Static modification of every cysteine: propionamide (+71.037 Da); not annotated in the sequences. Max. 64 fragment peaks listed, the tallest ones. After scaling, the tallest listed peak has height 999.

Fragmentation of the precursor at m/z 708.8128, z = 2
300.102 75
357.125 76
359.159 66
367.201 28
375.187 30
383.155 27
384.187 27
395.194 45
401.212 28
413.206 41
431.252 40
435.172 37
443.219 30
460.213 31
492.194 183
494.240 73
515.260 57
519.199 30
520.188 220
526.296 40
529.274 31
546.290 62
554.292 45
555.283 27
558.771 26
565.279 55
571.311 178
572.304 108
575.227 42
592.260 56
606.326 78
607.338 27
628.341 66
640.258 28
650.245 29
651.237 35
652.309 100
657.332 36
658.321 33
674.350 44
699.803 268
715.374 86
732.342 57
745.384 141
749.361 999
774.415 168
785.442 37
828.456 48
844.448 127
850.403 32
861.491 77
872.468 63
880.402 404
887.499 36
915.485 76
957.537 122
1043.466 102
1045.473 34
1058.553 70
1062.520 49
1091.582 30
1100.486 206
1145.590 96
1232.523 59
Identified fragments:
- 300.102: b3-NH3
- 357.125: b4-NH3
- 375.187: y7++
- 494.240: y4
- 519.199: b5-H2O
- 520.188: b5-NH3
- 565.279: y5
- 650.245: b6-H2O
- 652.309: y6
- 699.803: p-H2O++
- 732.342: y7-NH3
- 749.361: y7
- 880.402: y8
- 1043.466: y9
- 1100.486: y10
Best match: QGMGYMPSASMTR (0.99)
PTMs: none
Calculated mass: 1415.5996 Da
Share of listed intensity explained: 48%
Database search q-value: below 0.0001
Observed mass: 1415.611 Da
Termini: one end was not made by the enzyme
Stretches of unproven order: Q1-M3, S10-R13

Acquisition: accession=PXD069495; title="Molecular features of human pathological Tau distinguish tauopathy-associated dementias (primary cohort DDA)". Sample from Homo sapiens. Experimental condition: material: cerebral cortex; clinical group: Alzheimer disease; extract: sarkosyl-insoluble fraction. The proteins were cleaved with trypsin. Mass spectrometer used: timsTOF Pro.